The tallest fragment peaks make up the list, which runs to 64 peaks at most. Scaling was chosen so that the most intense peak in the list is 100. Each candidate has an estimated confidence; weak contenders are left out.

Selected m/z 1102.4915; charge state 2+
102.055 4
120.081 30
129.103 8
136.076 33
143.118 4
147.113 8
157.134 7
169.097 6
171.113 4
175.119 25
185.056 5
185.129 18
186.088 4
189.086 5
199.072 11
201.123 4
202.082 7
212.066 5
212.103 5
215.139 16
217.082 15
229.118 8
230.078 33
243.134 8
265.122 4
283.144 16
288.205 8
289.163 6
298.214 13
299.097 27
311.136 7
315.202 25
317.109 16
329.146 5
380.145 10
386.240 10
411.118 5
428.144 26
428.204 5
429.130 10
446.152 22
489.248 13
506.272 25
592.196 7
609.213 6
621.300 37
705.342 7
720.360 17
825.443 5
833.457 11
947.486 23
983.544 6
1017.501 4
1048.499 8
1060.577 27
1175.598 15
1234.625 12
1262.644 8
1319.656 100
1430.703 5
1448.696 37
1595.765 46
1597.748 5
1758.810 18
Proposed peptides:
  DNSEYFEGSDLNLVDW[+31.9898]LR 90%
Error: -1.0 ppm; Intensity explained: 77%; Cleavages seen: 16 of 17; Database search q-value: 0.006; Source protein: Uncharacterized ABC transporter ATP-binding protein YkpA (ykpA, O31716); Observed mass: 2202.968 Da
Peak assignments: 102.06 imm. E, 120.08 imm. F, 136.08 imm. Y, 175.12 y1+, 189.09 int. SE-CO, 199.07 int. SE-H2O, 201.12 int. DL-CO, 202.08 a2+, 212.07 b2-H2O+, 217.08 int. SE, 229.12 int. DL, 230.08 b2+, 283.14 int. YF-CO, 288.21 y2+, 299.10 b3-H2O+, 311.14 int. YF, 317.11 b3+, 380.15 int. SEY, 428.14 b4-H2O+, 429.13 b4-NH3+, 446.15 b4+, 489.25 y3-NH3+, 506.27 y3+, 592.20 b5-NH3+, 609.21 b5+, 621.30 y4+, 720.36 y5+, 833.46 y6+, 947.49 y7+, 1060.58 y8+, 1175.60 y9+, 1262.64 y10+, 1319.66 y11+, 1430.70 y12-H2O+, 1448.70 y12+, 1595.77 y13+, 1758.81 y14+

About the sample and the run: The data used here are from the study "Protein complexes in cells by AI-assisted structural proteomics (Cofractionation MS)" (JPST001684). The analysed material came from Bacillus subtilis subsp. subtilis str. 168. Sample conditions: strain: 168. Digestion of the proteins employed trypsin. The instrument used was Q Exactive.